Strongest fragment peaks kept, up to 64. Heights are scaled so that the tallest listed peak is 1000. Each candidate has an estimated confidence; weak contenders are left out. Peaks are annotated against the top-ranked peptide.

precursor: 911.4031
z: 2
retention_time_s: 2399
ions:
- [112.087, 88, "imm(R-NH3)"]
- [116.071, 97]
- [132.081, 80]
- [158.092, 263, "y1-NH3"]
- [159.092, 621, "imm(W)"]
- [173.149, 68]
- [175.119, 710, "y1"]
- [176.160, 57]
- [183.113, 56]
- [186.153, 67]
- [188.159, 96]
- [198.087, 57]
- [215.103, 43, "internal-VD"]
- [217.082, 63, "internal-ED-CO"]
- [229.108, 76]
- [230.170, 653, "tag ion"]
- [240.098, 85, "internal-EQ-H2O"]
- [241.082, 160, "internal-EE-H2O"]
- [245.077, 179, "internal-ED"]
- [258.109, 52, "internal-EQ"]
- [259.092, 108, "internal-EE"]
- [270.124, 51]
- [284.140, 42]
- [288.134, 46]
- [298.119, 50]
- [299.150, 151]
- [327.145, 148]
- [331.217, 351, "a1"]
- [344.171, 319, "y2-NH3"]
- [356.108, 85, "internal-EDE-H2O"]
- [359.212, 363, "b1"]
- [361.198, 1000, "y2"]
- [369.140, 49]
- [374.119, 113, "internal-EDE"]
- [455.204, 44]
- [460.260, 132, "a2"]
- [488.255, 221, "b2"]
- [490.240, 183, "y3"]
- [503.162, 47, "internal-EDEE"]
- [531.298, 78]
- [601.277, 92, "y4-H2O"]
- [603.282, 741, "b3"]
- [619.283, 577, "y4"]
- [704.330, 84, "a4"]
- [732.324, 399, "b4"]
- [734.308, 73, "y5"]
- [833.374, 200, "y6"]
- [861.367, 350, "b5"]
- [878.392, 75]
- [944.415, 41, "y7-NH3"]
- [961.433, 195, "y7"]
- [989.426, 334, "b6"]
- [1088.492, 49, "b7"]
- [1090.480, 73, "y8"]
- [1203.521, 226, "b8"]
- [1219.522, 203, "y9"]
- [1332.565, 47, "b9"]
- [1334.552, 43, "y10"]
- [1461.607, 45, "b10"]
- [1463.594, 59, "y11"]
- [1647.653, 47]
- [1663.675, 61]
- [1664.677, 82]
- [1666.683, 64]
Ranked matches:
1. [+229.1629]-EEDEEQVDEEWR (prob. 99%)
Monoisotopic mass: 1820.7904 Da; Bond coverage: 11 of 11; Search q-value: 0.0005; Precursor neutral mass: 1820.792 Da; Stretches of unproven order: none

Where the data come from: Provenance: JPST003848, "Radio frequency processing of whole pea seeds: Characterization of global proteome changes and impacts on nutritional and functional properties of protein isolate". Derived from Lathyrus oleraceus subsp. oleraceus. Sample details: material: seed protein isolate. Proteolysis was carried out with trypsin. Data were collected with HCD fragmentation on Q Exactive.